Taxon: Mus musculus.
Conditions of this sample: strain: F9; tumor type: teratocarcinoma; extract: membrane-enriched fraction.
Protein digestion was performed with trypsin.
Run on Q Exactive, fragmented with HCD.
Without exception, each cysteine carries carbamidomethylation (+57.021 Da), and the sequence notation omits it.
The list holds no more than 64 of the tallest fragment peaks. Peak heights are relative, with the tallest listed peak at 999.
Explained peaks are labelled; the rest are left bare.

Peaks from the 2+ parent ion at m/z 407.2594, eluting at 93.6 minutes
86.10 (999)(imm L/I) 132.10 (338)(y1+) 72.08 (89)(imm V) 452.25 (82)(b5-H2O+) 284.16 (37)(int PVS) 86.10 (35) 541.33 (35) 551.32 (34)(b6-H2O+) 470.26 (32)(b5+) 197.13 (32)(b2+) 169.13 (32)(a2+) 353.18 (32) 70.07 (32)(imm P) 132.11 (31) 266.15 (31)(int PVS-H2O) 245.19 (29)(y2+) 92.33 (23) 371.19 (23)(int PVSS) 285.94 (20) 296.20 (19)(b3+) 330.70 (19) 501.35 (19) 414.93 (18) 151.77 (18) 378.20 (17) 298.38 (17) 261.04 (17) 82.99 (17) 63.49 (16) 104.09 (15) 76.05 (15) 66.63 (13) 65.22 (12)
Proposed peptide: VPVSSVLI (confidence 0.99)
Mods: none
Chemical formula: C38H68N8O11
Monoisotopic mass: 812.5008 Da
Protein: Protein spinster homolog 1 (Spns1, Q8R0G7)
Protein positions: 521-528
Species: Mus musculus
Neutral mass: 812.504 Da